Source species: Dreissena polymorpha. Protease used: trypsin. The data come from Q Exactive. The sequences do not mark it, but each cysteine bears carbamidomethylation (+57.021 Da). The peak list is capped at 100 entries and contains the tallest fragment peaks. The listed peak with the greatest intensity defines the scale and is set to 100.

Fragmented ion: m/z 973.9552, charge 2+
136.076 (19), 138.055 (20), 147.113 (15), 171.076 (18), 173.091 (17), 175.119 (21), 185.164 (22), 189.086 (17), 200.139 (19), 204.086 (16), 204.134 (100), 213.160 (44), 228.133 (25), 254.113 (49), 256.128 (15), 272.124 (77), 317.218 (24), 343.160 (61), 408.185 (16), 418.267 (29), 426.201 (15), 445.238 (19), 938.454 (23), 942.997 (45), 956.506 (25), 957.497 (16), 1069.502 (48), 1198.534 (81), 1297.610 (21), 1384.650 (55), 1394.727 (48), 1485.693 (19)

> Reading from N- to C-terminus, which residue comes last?
Lysine, K.

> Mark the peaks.
136.08 (Y immonium), 147.11 (y1), 171.08 (b2-H2O), 173.09 (int TA), 189.09 (b2), 204.13 (y2), 272.12 (b3-H2O), 317.22 (y3), 343.16 (b4-H2O), 418.27 (y4), 938.45 (y8), 1069.50 (y9), 1198.53 (y10), 1297.61 (y11), 1384.65 (y12), 1485.69 (y13)

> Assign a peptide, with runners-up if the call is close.
STTATTSVEMQDNYTIGK, 99%